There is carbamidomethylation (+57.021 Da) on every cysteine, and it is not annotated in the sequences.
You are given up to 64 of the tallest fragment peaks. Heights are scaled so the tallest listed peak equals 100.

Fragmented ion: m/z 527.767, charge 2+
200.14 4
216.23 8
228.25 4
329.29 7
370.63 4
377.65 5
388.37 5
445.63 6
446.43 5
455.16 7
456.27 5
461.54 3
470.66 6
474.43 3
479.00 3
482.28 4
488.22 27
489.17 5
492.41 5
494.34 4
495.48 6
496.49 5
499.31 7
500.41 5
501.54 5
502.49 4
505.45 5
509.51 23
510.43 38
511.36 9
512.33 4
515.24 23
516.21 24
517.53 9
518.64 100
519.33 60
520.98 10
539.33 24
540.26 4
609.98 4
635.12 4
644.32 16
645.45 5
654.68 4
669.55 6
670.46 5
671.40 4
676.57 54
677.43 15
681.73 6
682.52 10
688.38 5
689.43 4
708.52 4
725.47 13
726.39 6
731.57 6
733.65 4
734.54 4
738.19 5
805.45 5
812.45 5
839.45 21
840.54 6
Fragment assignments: 329.29 y3, 539.33 y5, 725.47 y7, 839.45 y8, 216.23 b2, 516.21 b5, 726.39 b7, 499.31 b5-17, 488.22 a5, 518.64 p-18(2+), 540.26 y5 13C, 840.54 y8 13C
ID: NTNGEPIGPR
Confidence in the match: near certain
PTMs: none; Elemental formula: C43H71N15O16; Calculated monoisotopic mass: 1053.5203 Da; Bonds covered: 4 of 9; Order not shown by the fragments: N1-T2, G4-E5, P6-I7, G8-R10

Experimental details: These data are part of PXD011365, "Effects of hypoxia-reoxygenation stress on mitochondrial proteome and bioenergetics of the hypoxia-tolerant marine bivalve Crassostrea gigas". Origin (species): Magallana gigas. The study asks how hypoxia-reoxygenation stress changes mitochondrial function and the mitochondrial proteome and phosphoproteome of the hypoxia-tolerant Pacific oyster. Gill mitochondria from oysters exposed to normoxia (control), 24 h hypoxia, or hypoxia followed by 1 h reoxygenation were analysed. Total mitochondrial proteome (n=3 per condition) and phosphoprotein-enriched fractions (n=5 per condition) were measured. The peptides result from digestion with trypsin. The fragment scans are low resolution (about ±0.5 m/z).